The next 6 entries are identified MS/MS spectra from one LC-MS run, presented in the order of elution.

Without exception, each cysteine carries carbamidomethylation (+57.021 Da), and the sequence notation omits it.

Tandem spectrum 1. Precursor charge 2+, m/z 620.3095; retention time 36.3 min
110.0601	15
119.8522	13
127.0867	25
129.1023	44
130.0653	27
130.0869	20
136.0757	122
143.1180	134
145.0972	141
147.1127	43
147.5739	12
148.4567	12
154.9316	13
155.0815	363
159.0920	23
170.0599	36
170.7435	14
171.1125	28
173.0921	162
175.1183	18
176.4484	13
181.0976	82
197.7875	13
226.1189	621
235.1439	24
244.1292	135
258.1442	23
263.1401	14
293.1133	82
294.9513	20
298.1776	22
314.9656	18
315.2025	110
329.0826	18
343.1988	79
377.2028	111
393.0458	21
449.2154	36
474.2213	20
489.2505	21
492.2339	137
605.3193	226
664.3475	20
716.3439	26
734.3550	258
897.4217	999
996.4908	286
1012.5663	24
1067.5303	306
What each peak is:
y1 +K	147.1127
y3 +TE	377.2028
y4 +D	492.2339
y5 +L	605.3193
y6 +E	734.3550
y7 +Y	897.4217
y7++	449.2154
y8 +V	996.4908
y9 +A	1067.5303
b2 +AT	173.0921
b3 +A	244.1292
b4 +V	343.1988
y1-H2O	129.1023
y1-NH3	130.0869
y2-H2O	258.1442
y4-H2O	474.2213
y6-H2O	716.3439
b2-H2O	155.0815
b3-H2O	226.1189
a2	145.0972
a4	315.2025
int AV-CO	143.1180
int AV	171.1125
int VY-CO	235.1439
int VY	263.1401
int YE	293.1133
immonium Y	136.0757
Leading candidate: ATAVYELDTEK, very strong, 99%
Theoretical neutral mass: 1238.6030 Da
Mass error: +1.1 ppm
Species: Homo sapiens

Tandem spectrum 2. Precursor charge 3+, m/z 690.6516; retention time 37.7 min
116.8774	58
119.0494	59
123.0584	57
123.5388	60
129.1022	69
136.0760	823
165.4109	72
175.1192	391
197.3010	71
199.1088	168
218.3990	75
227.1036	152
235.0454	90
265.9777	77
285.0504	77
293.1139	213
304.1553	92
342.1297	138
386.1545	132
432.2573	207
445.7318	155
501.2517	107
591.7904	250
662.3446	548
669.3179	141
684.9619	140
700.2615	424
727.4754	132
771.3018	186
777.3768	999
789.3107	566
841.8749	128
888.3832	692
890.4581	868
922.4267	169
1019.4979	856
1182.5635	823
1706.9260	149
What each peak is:
y1 +R	175.1192
y3 +KE	432.2573
y5 +TE	662.3446
y6 +D	777.3768
y7 +L	890.4581
y7++	445.7318
y8 +E	1019.4979
y9 +Y	1182.5635
y9++	591.7904
y16++	922.4267
b2 +PE	227.1036
b3 +D	342.1297
b8	789.3107
b9 +V	888.3832
y8-H2O++	501.2517
b7-H2O	700.2615
b8-H2O	771.3018
a2	199.1088
p-CH4SO+++	669.3179
int YE	293.1139
immonium Y	136.0760
Leading candidate: PEDM(+15.99)GATAVYELDTEKER, very strong, 99%
Theoretical neutral mass: 2068.9259 Da
Mass error: +3.4 ppm
Species: Homo sapiens

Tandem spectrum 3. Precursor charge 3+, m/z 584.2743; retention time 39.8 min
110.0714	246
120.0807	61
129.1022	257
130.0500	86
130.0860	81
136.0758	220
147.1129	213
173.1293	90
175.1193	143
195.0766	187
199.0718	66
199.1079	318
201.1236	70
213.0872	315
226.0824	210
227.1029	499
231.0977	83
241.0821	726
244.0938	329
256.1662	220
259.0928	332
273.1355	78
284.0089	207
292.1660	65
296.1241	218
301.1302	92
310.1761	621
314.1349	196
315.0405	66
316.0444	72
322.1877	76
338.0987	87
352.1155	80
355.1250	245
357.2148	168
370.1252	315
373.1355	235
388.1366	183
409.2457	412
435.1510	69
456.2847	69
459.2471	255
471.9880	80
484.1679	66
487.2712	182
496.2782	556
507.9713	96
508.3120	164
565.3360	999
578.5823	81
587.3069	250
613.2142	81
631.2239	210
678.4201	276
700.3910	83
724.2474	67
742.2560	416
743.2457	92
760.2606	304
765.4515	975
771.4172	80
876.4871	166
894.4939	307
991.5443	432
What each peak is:
y1 +K	147.1129
y2 +Y	310.1761
y3 +V	409.2457
y4 +V	508.3120
y5 +G	565.3360
y6 +L	678.4201
y7 +S	765.4515
y8 +E	894.4939
y9 +P	991.5443
y9++	496.2782
b2 +EE	259.0928
b3 +E	388.1366
b5 +EN	631.2239
b6 +E	760.2606
y1-H2O	129.1022
y1-NH3	130.0860
y2-H2O	292.1660
y8-H2O	876.4871
y9-H2O++	487.2712
b2-H2O	241.0821
b3-H2O	370.1252
b5-H2O	613.2142
b6-H2O	742.2560
b6-NH3	743.2457
a2	231.0977
int SL-CO	173.1293
int EP-CO	199.1079
int SL	201.1236
int EN-H2O	226.0824
int EP	227.1029
int EN	244.0938
int GVV	256.1662
int PES-H2O	296.1241
int PES	314.1349
int EEN-H2O	355.1250
int SLGV	357.2148
int EEN	373.1355
immonium Y	136.0758
Leading candidate: EEEENEPESLGVVYK, very strong, 99%
Theoretical neutral mass: 1749.7945 Da
Mass error: +3.8 ppm
Species: Homo sapiens

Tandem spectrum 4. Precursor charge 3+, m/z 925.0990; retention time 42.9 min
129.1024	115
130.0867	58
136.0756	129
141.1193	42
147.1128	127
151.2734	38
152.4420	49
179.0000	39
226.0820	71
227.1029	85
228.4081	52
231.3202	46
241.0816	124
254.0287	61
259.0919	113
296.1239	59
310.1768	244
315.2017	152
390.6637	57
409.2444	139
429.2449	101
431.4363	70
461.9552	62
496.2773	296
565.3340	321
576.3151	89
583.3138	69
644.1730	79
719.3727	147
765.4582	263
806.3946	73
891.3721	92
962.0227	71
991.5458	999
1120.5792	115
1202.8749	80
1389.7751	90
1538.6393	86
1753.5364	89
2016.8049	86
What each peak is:
y1 +K	147.1128
y2 +Y	310.1768
y3 +V	409.2444
y5 +GV	565.3340
y7 +SL	765.4582
y9 +PE	991.5458
y9++	496.2773
y10 +E	1120.5792
b7	719.3727
b14	1538.6393
b16++ +NE	891.3721
y1-H2O	129.1024
y1-NH3	130.0867
int EP	227.1029
int EE-H2O	241.0816
int EE	259.0919
immonium Y	136.0756
Leading candidate: KAAYGDLSSEEEEENEPESLGVVYK selected as M+1, strong, 90%
Theoretical neutral mass: 2771.2661 Da
Species: Homo sapiens

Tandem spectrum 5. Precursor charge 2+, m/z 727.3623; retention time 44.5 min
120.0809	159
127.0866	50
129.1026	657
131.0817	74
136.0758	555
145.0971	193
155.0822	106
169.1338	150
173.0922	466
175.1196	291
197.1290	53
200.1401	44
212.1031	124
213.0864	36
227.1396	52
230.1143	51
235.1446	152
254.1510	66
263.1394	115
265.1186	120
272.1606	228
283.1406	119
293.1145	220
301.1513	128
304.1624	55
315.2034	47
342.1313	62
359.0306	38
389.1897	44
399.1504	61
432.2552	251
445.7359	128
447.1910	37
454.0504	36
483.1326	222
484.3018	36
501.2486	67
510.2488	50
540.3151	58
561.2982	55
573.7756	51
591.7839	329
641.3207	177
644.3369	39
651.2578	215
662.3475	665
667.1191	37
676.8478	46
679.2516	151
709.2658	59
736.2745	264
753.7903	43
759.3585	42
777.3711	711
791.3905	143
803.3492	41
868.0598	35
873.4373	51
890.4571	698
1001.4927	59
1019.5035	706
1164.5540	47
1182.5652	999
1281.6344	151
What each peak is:
y1 +R	175.1196
y2 +E	304.1624
y3 +K	432.2552
y4 +E	561.2982
y5 +T	662.3475
y6 +D	777.3711
y6++	389.1897
y7 +L	890.4571
y7++	445.7359
y8 +E	1019.5035
y8++	510.2488
y9 +Y	1182.5652
y9++	591.7839
y10 +V	1281.6344
y10++	641.3207
y11++ +A	676.8478
b2 +TA	173.0922
b3 +V	272.1606
y5-H2O	644.3369
y6-H2O	759.3585
y7-NH3	873.4373
y8-H2O	1001.4927
y8-H2O++	501.2486
y9-H2O	1164.5540
b2-H2O	155.0822
b3-H2O	254.1510
a2	145.0971
int VY-CO	235.1446
int VY	263.1394
int YE-CO	265.1186
int YE	293.1145
immonium Y	136.0758
Leading candidate: TAVYELDTEKER, very strong, 99%
Theoretical neutral mass: 1452.7096 Da
Mass error: +0.3 ppm
Species: Homo sapiens

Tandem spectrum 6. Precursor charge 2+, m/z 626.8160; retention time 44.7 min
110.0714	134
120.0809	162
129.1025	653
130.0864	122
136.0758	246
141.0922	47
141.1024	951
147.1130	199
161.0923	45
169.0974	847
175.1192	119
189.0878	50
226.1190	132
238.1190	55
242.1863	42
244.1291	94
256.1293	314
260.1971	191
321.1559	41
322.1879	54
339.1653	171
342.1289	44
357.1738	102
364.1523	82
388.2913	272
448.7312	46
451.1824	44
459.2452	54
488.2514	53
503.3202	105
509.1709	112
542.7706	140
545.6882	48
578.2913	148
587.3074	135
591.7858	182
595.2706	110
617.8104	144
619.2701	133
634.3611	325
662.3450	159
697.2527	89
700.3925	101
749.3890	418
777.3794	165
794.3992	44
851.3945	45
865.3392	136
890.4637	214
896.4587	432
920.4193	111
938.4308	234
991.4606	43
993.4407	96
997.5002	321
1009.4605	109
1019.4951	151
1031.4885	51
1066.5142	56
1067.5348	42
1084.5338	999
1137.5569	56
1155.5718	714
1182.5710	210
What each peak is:
y1 +K	147.1130
y2 +L	260.1971
y3 +K	388.2913
y4 +D	503.3202
y5 +M	634.3611
y6 +D	749.3890
y7 +F	896.4587
y7++	448.7312
y8 +T	997.5002
y9 +S	1084.5338
y9++	542.7706
y10 +A	1155.5718
y10++	578.2913
b2 +PA	169.0974
b3 +S	256.1293
b4 +T	357.1738
b6 +FD	619.2701
b8 +MD	865.3392
b9 +K	993.4407
y1-H2O	129.1025
y1-NH3	130.0864
y2-H2O	242.1863
y9-H2O	1066.5142
y10-H2O	1137.5569
b3-H2O	238.1190
b4-H2O	339.1653
a2	141.1024
p-H2O++	617.8104
int ST-CO	161.0923
int ST	189.0878
int DK	244.1291
int TFD	364.1523
int STFD	451.1824
int MDKL	488.2514
int FDMD	509.1709
immonium F	120.0809
Leading candidate: PASTFDMDKLK, very strong, 99%
Theoretical neutral mass: 1251.6169 Da
Mass error: +0.4 ppm
Species: Homo sapiens

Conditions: Origin (species): Homo sapiens. The data were collected using HCD fragmentation.